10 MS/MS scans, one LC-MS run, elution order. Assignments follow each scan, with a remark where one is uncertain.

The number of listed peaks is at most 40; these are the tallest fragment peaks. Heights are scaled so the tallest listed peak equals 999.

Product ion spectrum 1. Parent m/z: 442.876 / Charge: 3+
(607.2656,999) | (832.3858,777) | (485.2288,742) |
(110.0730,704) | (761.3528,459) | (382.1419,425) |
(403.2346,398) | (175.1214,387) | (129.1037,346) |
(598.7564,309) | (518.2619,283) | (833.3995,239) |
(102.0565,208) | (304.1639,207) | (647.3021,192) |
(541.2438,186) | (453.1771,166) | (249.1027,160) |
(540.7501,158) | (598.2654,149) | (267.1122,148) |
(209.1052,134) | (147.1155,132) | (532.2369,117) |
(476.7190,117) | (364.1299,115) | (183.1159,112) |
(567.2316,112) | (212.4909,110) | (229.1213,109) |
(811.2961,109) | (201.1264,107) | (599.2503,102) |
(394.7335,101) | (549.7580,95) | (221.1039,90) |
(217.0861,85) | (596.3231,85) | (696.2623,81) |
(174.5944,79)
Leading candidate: IDEHANEDVER
Match confidence: 99%
Chemical formula: C53H83N17O23
Monoisotopic mass: 1325.5848 Da
Identified fragments: y10 2+ 607.2656, y7 832.3858, y8 2+ 485.2288, immonium H 110.0730, y6 761.3528, int(DEH) 382.1419, y3 403.2346, y1 175.1214, y10-NH3 2+ 598.7564, y4 518.2619, immonium E 102.0565, y2 304.1639, y5 647.3021, y9-NH3 2+ 541.2438, int(DEHA) 453.1771, int(EH-H2O) 249.1027, y9-H2O 2+ 540.7501, y10-H2O 2+ 598.2654, int(EH) 267.1122, int(HA) 209.1052, y8-NH3 2+ 476.7190, int(DEH-H2O) 364.1299, b2 229.1213, a2 201.1264, y9 2+ 549.7580

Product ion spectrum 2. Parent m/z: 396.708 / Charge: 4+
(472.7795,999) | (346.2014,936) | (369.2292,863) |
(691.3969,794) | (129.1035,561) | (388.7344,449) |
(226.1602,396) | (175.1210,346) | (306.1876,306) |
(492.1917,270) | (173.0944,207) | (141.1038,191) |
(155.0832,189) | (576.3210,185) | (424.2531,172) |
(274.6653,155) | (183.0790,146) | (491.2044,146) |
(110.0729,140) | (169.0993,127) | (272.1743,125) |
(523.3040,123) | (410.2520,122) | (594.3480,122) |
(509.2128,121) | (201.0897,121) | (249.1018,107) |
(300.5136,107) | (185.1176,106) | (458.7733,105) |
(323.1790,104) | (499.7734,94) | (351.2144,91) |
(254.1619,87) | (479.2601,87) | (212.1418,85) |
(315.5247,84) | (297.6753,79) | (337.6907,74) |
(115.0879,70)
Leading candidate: QHQDMPAPRPPGPR
Match confidence: 95%
Next best: QHQDMPAPRPGPPR (5%)
The peaks leave doubt about the order of one residue pair.
Chemical formula: C67H106N24O19S
Monoisotopic mass: 1582.7787 Da
Identified fragments, assuming the first: y9 2+ 472.7795, y7 2+ 388.7344, y1 175.1210, b4-NH3 492.1917, y8 2+ 424.2531, b4-H2O 491.2044, immonium H 110.0729, y2 272.1743, y5 523.3040, b4 509.2128, b2-NH3 249.1018, y2-H2O 254.1619, y9 3+ 315.5247

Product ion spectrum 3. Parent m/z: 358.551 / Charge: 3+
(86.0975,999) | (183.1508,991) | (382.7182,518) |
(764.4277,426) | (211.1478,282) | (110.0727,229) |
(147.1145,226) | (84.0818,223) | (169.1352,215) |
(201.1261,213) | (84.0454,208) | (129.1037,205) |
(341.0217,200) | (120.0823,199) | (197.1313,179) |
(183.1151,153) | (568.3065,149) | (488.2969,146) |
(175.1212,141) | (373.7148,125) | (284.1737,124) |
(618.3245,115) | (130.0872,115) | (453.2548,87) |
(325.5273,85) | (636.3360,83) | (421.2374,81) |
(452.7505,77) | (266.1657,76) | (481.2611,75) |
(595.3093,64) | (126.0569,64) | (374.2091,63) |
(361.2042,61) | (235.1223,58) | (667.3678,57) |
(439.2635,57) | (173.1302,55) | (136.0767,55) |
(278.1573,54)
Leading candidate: VPIPVFHHK
Match confidence: 99%
Chemical formula: C53H80N14O10
Monoisotopic mass: 1072.6182 Da
Identified fragments: immonium L/I 86.0975, int(PI-CO) 183.1508, y6 2+ 382.7182, y6 764.4277, int(PI) 211.1478, immonium H 110.0727, y1 147.1145, immonium K-NH3 84.0818, a2 169.1352, y1-H2O 129.1037, immonium F 120.0823, b2 197.1313, y4 568.3065, y2 284.1737, int(PVFHH) 618.3245, y1-NH3 130.0872, y8 3+ 325.5273, y3 421.2374, y2-H2O 266.1657, int(PVFH) 481.2611, y6-NH3 2+ 374.2091, y5 667.3678, y7 2+ 439.2635

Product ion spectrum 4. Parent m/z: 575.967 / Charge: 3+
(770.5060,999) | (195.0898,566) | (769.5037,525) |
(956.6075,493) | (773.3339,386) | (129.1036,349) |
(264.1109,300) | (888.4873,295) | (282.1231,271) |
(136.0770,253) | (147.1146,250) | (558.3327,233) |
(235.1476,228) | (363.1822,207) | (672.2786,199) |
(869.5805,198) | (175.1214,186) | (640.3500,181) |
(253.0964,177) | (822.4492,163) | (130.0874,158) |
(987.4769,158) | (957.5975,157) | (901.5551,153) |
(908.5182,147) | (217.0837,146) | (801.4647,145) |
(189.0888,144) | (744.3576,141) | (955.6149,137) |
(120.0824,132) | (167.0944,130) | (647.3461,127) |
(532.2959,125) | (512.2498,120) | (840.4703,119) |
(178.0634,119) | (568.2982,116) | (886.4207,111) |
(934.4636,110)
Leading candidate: LRPGDTVTITC[+57.0215]SSYR
Match confidence: 90%
Chemical formula: C72H120N22O25S
Monoisotopic mass: 1724.8516 Da
Identified fragments: y6 773.3339, immonium Y 136.0770, y5 672.2786, y1 175.1214, b6 640.3500, b8-H2O 822.4492, y8 987.4769, y4 512.2498, b8 840.4703, y7 886.4207

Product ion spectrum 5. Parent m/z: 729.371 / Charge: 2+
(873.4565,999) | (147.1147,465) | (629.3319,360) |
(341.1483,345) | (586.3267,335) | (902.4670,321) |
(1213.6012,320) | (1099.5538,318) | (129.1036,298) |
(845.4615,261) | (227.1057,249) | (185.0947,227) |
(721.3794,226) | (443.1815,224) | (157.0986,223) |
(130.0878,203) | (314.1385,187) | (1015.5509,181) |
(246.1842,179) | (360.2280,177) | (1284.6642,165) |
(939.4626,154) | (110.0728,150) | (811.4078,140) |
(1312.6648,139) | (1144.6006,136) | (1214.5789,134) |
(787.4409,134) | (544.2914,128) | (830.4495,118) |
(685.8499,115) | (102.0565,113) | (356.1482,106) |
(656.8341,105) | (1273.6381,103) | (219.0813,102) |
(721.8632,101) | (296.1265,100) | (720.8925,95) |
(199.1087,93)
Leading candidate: SPEEIDAQLQAEK
Match confidence: 99%
Chemical formula: C61H100N16O25
Monoisotopic mass: 1456.7046 Da
Identified fragments: y1 147.1147, y8 902.4670, y1-H2O 129.1036, b2 185.0947, b4 443.1815, a2 157.0986, y1-NH3 130.0878, b3 314.1385, y9 1015.5509, y10 1144.6006, y7 787.4409, y12 2+ 685.8499, immonium E 102.0565, int(PEE) 356.1482, y11 1273.6381, b3-H2O 296.1265

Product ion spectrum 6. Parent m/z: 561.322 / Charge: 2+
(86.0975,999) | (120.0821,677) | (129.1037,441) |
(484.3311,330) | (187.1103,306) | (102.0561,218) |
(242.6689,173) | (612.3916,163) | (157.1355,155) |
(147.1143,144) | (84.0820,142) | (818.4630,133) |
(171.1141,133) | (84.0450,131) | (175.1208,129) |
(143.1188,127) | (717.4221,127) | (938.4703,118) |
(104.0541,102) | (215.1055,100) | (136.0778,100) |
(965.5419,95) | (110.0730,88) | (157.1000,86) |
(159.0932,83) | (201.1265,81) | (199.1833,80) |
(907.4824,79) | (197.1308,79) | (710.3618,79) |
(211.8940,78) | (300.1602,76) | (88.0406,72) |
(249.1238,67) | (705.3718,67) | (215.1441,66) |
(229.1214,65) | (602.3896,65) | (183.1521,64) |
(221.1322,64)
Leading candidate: GVFTDAGLTLK
Match confidence: 90%
Chemical formula: C51H84N12O16
Monoisotopic mass: 1120.6128 Da
Identified fragments: immonium L/I 86.0975, immonium F 120.0821, a2 129.1037, y1 147.1143, immonium K-NH3 84.0820, y8 818.4630, int(GL) 171.1141, int(GL-CO) 143.1188, y7 717.4221, y9 965.5419, b2 157.1000, immonium D 88.0406, int(FT) 249.1238, y6 602.3896, int(FT-CO) 221.1322

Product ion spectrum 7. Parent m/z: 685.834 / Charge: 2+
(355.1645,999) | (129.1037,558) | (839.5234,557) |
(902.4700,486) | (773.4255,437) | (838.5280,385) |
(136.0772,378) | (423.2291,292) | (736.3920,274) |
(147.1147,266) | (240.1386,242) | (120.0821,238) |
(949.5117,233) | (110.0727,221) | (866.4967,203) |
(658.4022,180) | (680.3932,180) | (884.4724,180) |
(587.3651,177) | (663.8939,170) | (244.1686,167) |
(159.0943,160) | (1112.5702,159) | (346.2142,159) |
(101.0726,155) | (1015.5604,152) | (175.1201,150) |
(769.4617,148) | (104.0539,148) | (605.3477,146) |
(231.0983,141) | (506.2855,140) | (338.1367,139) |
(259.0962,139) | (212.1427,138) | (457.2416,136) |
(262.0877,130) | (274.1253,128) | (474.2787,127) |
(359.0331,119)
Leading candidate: EEYGGVMVSFPR
Match confidence: 80%
Identified fragments: immonium Y 136.0772, y6 736.3920, immonium F 120.0821, y9 949.5117, y10 1112.5702, y1 175.1201, immonium M 104.0539, y5 605.3477, a2 231.0983, b2 259.0962

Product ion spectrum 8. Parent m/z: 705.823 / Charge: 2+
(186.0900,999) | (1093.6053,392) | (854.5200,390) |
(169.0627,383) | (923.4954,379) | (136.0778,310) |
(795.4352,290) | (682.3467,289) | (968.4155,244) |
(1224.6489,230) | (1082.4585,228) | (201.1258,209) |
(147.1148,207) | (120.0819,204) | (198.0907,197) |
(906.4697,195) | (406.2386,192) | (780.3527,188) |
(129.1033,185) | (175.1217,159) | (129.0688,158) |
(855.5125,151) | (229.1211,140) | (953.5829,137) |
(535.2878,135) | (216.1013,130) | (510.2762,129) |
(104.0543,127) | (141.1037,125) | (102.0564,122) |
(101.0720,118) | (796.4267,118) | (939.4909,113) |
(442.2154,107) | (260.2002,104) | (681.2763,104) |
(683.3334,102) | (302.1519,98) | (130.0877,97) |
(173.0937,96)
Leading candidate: GSALNGMVEMMDR
Match confidence: 99%
Chemical formula: C55H95N17O20S3
Monoisotopic mass: 1409.6101 Da
Identified fragments: y8 968.4155, y9 1082.4585, b3-H2O 198.0907, y6 780.3527, y1 175.1217, b3 216.1013, immonium M 104.0543, immonium E 102.0564, y5 681.2763

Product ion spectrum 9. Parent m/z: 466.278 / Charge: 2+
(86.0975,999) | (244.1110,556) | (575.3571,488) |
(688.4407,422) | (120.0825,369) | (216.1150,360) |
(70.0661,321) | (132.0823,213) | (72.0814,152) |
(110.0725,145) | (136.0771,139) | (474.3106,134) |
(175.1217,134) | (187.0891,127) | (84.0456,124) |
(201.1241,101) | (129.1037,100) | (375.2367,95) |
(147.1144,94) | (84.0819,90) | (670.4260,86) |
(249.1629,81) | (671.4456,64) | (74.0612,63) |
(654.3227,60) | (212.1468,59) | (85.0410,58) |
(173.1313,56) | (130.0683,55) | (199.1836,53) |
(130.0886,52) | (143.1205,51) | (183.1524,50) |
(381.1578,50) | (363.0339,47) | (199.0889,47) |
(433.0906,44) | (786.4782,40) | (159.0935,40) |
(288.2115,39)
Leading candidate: GWLTVSLR
Match confidence: 99%
Chemical formula: C43H70N12O11
Monoisotopic mass: 930.5287 Da
Identified fragments: immonium L/I 86.0975, b2 244.1110, y5 575.3571, y6 688.4407, a2 216.1150, immonium V 72.0814, y4 474.3106, y1 175.1217, int(TV) 201.1241, y3 375.2367, y6-H2O 670.4260, immonium T 74.0612, int(TV-CO) 173.1313, immonium W 159.0935, y2 288.2115

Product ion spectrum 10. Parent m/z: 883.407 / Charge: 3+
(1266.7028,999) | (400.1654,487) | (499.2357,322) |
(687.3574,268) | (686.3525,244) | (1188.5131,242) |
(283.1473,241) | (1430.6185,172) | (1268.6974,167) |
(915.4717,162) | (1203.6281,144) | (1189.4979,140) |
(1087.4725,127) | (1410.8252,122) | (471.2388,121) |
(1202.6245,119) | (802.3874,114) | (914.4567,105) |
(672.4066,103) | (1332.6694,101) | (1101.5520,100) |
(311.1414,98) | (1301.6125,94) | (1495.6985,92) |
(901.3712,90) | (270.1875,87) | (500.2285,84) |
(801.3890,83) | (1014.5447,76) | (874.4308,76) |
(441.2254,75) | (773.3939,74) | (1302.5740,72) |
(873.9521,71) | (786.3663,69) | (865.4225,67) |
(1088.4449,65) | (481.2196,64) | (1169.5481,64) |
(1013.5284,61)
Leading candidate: YFTSAAMGTSTVEITWDETDHER isolated at M+1
Match confidence: 60%
Identified fragments: y9 1188.5131, a2 283.1473, y11 1430.6185, y8 1087.4725, b2 311.1414, y7 901.3712, y3 441.2254, b4-H2O 481.2196

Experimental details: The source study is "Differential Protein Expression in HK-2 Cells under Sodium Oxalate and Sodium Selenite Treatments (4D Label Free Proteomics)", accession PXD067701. Sample source (organism): Homo sapiens. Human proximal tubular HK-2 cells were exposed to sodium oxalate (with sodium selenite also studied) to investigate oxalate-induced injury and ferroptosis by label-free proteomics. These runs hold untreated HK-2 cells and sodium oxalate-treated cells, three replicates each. Experimental condition: strain: HK-2; material: cells. Enzyme: trypsin. Instrument: Q Exactive (fragmentation by HCD).